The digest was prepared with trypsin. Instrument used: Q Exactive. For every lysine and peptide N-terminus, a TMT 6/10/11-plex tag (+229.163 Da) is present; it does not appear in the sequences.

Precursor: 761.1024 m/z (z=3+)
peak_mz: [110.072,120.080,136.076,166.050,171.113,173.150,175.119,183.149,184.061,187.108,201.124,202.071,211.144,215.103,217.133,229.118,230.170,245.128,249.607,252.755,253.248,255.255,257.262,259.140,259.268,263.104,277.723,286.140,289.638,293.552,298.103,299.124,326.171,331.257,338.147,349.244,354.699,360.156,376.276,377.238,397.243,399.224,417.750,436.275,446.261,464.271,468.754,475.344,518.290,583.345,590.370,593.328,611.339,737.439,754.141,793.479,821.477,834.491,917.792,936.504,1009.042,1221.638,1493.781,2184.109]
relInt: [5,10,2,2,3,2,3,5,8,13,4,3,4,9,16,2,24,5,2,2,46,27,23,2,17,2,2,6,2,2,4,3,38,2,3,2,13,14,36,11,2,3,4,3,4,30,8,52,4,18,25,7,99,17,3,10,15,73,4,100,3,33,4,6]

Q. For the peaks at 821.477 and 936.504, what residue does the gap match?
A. The residue matching the gap of 115.027 is aspartate (D), residue mass 115.027.

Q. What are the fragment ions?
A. y1 376.276, y2 475.344, y3 590.370, y4 737.439, y5 834.491, y5++ 417.750, b1 377.238, b2 464.271, b3 611.339, b5 821.477, b6 936.504, b9 1221.638, b2-H2O 446.261, b3-H2O 593.328, a1 349.244, a2 436.275, a3 583.345, a5 793.479, int VA 171.113, int PI-CO 183.149, int DV-CO 187.108, int ID-CO 201.124, int PI 211.144, int DV 215.103, int FP-CO 217.133, int ID 229.118, int FP 245.128, int FD 263.104, int DVA 286.140, int PID 326.171, int PFD 360.156, int IDVA 399.224, imm F 120.080, cleaved tag 230.170

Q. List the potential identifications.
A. FSFPIDVADLLPFDVK
Est. probability: 0.99

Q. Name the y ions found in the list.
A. y1, y2, y3, y4 and y5.